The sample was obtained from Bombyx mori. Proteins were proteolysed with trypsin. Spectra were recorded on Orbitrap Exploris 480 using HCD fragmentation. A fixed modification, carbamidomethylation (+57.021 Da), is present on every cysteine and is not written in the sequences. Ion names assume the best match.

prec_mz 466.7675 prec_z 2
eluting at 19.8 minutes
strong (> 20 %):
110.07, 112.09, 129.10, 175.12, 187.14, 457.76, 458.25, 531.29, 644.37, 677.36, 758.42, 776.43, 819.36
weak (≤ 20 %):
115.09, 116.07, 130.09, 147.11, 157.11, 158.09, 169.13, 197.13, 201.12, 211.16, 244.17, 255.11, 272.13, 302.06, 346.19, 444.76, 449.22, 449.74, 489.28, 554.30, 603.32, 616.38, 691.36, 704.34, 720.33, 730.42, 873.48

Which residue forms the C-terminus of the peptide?
Arginine, symbol R.

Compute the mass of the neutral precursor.
931.520 Da; that is (m/z − 1.00728) times 2.

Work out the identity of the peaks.
175.12 -> y1; 489.28 -> y4; 677.36 -> y6; 776.43 -> y7; 531.29 -> b5; 644.37 -> b6; 758.42 -> b7; 157.11 -> y1-H2O; 158.09 -> y1-NH3; 272.13 -> y2-NH3; 616.38 -> a6; 730.42 -> a7; 457.76 -> precursor-H2O++; 458.25 -> precursor-NH3++; 201.12 -> int(VT); 112.09 -> imm(R-NH3)

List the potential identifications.
RVTSSLNR, secure, 99%

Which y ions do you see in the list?
y1, y4, y6 and y7.